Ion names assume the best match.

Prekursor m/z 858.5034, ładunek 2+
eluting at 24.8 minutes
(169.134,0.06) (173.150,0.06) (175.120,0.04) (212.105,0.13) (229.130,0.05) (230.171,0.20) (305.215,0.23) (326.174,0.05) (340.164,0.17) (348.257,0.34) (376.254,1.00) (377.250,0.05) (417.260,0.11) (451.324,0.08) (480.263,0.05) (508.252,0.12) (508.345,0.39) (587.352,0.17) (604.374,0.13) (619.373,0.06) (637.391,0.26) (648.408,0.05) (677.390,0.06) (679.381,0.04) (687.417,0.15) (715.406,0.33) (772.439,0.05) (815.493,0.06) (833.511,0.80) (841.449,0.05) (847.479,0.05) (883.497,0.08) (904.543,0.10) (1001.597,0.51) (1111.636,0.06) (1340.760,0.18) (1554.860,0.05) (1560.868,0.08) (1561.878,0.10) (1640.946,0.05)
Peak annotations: 376.25 b(1)+, 833.51 y(5)+, 1001.60 y(7)+, 508.35 y(2)+, 348.26 a(1)+, 715.41 b(4)+, 637.39 y(3)+, 305.22 cleaved tag, 1340.76 y(10)+, 340.16 internal PNQ, 587.35 b(3)+, 687.42 a(4)+, 212.11 internal PN, 508.25 internal PNQPA, 417.26 y(5)++, 904.54 y(6)+, 451.32 y(1)+, 883.50 b(6)+, 1111.64 y(8)-H2O+, 619.37 y(3)-H2O+, 815.49 y(5)-H2O+, 326.17 internal PVE
Ranked matches: {"(+304.21)-APNQPAPVEGK(+304.21)": 0.99}
Modifications: a TMTpro tag on the N-terminus and a TMTpro tag on K11
Calculated monoisotopic mass: 1714.9863 Da
Intensity explained: 81%
Bond coverage: 8 of 10
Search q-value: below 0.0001
Protein match: Reticulon-1 (Rtn1, Q8K0T0)
Taxon: Mus musculus
Observed mass: 1714.992 Da
Stretches of unproven order: P2-N3, P7-V8

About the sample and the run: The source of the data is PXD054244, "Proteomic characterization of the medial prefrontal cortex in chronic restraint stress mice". Taxonomy: Mus musculus. The sample: material: medial prefrontal cortex. Proteolysis was carried out with trypsin. Spectrometer: Orbitrap Fusion Lumos.